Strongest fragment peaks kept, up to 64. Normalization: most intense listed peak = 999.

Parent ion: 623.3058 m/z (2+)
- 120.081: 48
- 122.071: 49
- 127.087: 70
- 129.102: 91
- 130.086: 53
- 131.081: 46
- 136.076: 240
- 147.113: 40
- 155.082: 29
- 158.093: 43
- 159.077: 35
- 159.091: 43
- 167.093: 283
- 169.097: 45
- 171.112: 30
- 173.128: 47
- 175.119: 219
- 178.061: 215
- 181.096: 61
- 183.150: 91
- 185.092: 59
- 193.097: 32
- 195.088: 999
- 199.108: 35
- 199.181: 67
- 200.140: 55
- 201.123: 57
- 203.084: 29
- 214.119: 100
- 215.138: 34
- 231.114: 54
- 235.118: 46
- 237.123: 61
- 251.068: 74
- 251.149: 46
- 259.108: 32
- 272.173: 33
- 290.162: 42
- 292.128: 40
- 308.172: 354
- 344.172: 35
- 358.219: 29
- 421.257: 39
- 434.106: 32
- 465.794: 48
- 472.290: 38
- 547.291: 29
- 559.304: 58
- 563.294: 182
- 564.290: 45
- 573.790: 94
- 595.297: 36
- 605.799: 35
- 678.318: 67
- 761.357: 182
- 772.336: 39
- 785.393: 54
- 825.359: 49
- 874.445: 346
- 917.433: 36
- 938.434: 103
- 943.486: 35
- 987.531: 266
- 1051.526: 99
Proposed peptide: GHLLM[Oxidation]DTTWR
Estimated confidence: 0.99
Lower-ranked matches: none in contention
Formula: C54H84N16O16S
Mass error: -0.1 ppm
Cleavages seen: 6 of 9
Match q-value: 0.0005
Protein match: Pyruvate carboxylase (PTSG_12562, F2UEH3)
Annotated peaks: 195.09 = b2; 308.17 = b3; 874.45 = y7-CH4SO; 167.09 = a2; 987.53 = y8-CH4SO; 175.12 = y1; 563.29 = y4; 761.36 = y6-CH4SO; 938.43 = y7; 1051.53 = y8; 678.32 = y5; 825.36 = y6; 251.15 = internal HL; 159.09 = immonium W; 158.09 = y1-NH3; 290.16 = b3-H2O; 421.26 = b4; 344.17 = y2-NH3

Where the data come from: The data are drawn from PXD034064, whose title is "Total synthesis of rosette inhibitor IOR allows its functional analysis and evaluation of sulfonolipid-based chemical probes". Enzyme used for proteolysis: trypsin.